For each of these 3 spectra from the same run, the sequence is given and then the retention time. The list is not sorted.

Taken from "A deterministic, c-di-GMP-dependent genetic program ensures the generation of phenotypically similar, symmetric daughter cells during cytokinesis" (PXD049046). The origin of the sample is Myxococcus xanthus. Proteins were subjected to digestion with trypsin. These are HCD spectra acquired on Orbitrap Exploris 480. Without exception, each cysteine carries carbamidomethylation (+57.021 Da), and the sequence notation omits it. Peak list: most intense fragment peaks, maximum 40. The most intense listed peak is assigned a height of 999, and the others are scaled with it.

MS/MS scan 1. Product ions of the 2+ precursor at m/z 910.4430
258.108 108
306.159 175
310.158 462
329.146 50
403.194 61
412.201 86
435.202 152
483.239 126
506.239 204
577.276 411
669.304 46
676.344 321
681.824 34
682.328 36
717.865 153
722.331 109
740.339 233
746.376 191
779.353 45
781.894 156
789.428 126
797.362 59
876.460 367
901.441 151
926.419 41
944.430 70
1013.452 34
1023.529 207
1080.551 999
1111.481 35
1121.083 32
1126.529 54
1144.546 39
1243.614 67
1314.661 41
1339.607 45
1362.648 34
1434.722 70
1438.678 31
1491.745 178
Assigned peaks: 306.159 y2, 435.202 y3, 506.239 y4, 577.276 y5, 676.344 y6, 789.428 y7, 876.460 y8, 1023.529 y9, 1080.551 y10, 1434.722 y11, 717.865 y11++, 1491.745 y12, 746.376 y12++, 781.894 y13++, 258.108 b3, 329.146 b4, 740.339 b6, 797.362 b7, 944.430 b8, 1144.546 b10, 1243.614 b11, 1314.661 b12, 722.331 b6-H2O, 779.353 b7-H2O, 926.419 b8-H2O, 1013.452 b9-H2O, 1126.529 b10-H2O, 901.441 parent-H2O++, 412.201 internal-GK(bio), 483.239 internal-AGK(bio)
Potential peptides:
- AGEAGK(bio)GFSIVAAEMR, fairly confident
tR = 30.4 min

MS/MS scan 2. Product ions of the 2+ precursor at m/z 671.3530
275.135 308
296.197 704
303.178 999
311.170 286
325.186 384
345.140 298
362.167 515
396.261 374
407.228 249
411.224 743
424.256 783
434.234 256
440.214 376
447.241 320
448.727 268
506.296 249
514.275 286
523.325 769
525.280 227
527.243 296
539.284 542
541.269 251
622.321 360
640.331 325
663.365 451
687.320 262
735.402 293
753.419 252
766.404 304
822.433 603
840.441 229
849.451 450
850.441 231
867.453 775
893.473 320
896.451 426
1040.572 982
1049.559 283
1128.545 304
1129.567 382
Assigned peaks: 275.135 y3, 362.167 y4, 325.186 b3, 424.256 b4, 523.325 b5, 766.404 b7, 867.453 b8, 345.140 y4-NH3, 687.320 y7-NH3, 407.228 b4-NH3, 506.296 b5-NH3, 849.451 b8-H2O, 850.441 b8-NH3, 1049.559 b10-H2O, 396.261 a4, 296.197 internal-PVV, 311.170 internal-NPV, 411.224 internal-PVVD, 539.284 internal-PVVDQ, 640.331 internal-PVVDQT
Potential peptides:
- LNPVVDQTLSAAN, confident
tR = 21.4 min

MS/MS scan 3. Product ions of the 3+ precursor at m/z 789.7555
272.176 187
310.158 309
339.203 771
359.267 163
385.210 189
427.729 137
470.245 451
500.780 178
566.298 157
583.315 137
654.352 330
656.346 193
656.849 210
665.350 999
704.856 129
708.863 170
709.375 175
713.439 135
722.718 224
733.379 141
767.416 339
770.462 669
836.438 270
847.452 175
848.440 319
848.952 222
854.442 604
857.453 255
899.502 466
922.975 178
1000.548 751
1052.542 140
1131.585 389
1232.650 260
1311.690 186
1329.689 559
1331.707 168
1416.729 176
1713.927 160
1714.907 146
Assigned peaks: 359.267 y3, 713.439 y4, 770.462 y5, 899.502 y6, 1000.548 y7, 500.780 y7++, 1131.585 y8, 566.298 y8++, 1232.650 y9, 1329.689 y10, 665.350 y10++, 1416.729 y11, 708.863 y11++, 857.453 y14++, 922.975 y15++, 1311.690 y10-H2O, 656.346 y10-H2O++, 848.440 y14-H2O++, 1052.542 b18-H2O++, 339.203 internal-PIQ, 385.210 internal-PSLS, 470.245 internal-PIQM, 656.849 y10-H2O++ isotope
Potential peptides:
- AIPIQMPSLSPTMTEGK(bio)IVK, fairly confident
tR = 34.4 min